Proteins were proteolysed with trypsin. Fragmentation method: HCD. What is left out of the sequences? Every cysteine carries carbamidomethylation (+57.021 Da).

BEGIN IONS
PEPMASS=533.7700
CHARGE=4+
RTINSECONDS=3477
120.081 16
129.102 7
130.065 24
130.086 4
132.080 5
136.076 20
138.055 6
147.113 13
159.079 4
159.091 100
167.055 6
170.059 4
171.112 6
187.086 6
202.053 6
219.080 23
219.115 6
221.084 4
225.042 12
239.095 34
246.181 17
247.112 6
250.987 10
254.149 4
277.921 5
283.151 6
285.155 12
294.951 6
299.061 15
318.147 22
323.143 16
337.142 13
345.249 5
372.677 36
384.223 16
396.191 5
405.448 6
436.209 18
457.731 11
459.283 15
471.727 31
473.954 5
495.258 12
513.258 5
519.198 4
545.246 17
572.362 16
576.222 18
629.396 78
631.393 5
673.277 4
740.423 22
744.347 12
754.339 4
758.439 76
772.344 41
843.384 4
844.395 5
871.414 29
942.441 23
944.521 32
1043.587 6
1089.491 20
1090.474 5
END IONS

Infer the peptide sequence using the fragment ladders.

The 4+ precursor ion, m/z 533.7700, has neutral mass 2131.051 Da.

The y-ion series, read from the C-terminus, with a start of 19.018 (water plus a proton):
y1 147.113: +128.095 = K
y2 246.181: +99.068 = V
y3 345.249: +99.068 = V
y ion 629.396: +284.147 = perhaps F + H, or Q + R (order unknown)
y ion 758.439: +129.043 = E
y ion 944.521: +186.082 = W
y ion 1043.587: +99.066 = V
Subtract the last y ion from the whole peptide (MH+): 1088.47 = a gap (residues unknown)

From the N-terminus, the b series, with one proton (1.007) as its origin:
b ion 519.198: +518.191 = a gap (residues unknown)
b ion 576.222: +57.024 = G
b ion 673.277: +97.055 = P
b ion 772.344: +99.067 = V
b ion 871.414: +99.070 = V
b ion 942.441: +71.027 = A
b ion 1089.491: +147.050 = M(+15.99)

Together the steps give [518.191 Da]GPVVAM[+15.9949]VWE[284.147 Da]VVK, with each open stretch written as its mass.

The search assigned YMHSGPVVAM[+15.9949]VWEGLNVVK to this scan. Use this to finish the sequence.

YMHS accounts for the 518.191 gap (calc. 518.195).
GLN accounts for the 284.147 gap (calc. 284.148).
The whole peptide comes to 2131.059 Da, against 2131.051 measured.

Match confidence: almost certain
Ions assigned: {"y1": 147.113, "y2": 246.181, "y3": 345.249, "y6": 629.396, "y7": 758.439, "y8": 944.521, "y9": 1043.587, "b4": 519.198, "b5": 576.222, "b6": 673.277, "b6²⁺": 337.142, "b7": 772.344, "b8": 871.414, "b8²⁺": 436.209, "b9": 942.441, "b9²⁺": 471.727, "b10": 1089.491, "b10²⁺": 545.246, "y1-H2O": 129.102, "y1-NH3": 130.086, "y7-H2O": 740.423, "b7-H2O": 754.339, "a7": 744.347, "internal-VA": 171.112, "internal-AM[+15.9949]": 219.080, "internal-M[+15.9949]V-CO": 219.115, "internal-M[+15.9949]V": 247.112, "internal-GPV": 254.149, "internal-GLN": 285.155, "internal-VAM[+15.9949]": 318.147, "internal-GLNV": 384.223, "Y immonium": 136.076, "W immonium": 159.091}